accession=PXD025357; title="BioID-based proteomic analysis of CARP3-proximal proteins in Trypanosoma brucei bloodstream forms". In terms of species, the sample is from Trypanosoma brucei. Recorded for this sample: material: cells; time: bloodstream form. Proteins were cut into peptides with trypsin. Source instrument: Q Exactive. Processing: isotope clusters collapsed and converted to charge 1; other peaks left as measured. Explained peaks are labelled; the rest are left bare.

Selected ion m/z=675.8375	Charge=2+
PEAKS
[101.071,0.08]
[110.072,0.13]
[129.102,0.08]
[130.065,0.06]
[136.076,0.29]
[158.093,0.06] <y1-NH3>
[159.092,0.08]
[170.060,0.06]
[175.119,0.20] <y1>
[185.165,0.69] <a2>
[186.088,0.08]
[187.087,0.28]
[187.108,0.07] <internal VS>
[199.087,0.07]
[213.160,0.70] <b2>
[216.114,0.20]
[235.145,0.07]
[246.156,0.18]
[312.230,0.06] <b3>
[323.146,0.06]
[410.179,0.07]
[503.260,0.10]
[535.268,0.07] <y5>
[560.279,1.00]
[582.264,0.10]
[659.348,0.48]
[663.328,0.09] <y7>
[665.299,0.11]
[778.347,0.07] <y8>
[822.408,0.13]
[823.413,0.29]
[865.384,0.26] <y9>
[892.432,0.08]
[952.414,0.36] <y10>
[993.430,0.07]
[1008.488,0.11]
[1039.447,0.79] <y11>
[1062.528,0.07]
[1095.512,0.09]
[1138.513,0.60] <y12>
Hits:
#1 VIVSSSS(fo)GASAAMR (80%)
#2 VIVSSS(fo)SGASAAMR (10%)
Taxon: Trypanosoma brucei; Precursor neutral mass: 1349.660 Da